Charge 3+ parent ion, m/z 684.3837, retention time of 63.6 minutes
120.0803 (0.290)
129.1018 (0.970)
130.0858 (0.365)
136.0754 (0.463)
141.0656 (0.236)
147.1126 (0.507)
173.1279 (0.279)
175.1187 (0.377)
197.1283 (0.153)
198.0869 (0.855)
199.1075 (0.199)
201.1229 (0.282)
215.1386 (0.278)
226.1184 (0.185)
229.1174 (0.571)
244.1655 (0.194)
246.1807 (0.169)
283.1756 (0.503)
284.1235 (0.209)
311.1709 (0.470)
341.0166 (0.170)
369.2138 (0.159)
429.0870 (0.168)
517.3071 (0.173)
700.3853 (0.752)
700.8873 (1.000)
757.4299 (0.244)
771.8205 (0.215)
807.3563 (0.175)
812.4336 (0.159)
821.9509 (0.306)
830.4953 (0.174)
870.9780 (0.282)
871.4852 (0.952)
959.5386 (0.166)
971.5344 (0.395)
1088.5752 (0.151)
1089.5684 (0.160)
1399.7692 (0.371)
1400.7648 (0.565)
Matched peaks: y1-H2O = 129.1018; y1-NH3 = 130.0858; b1 = 141.0656; y1 = 147.1126; b2 = 198.0869; y2 = 246.1807; a3 = 283.1756; b3 = 311.1709; y12++ = 700.3853; y12++ M+1 = 700.8873; y7 = 830.4953; y15++ = 870.9780; y8 = 959.5386; y9 = 1088.5752; y12 = 1399.7692; y12 M+1 = 1400.7648
Assignment: (+43.01)-PGIVELPTLEELKVDEVK
Confidence: 99%
Also possible: n/a
Formula: C92H155N21O31
Theoretical neutral mass: 2050.1198 Da
Precursor error: +4.6 ppm
Backbone bonds with an ion: 9 of 17
Source protein: NADH dehydrogenase [ubiquinone] 1 alpha subcomplex subunit 8 (NDUFA8, P51970)
Position in protein: 2-19
Protein's organism: Homo sapiens
Order not shown by the fragments: V4-L6, P7-L9, L12-E16

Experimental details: The sample originates from Homo sapiens. Conditions of this sample: clinical group: histologically normal; time: fetal; material: testis; extract: basic reversed-phase peptide fractionation; method: basic reversed-phase fractionation, LTQ Orbitrap Elite; fraction: 10. Enzymatic digestion was performed using trypsin. Fragmentation: HCD.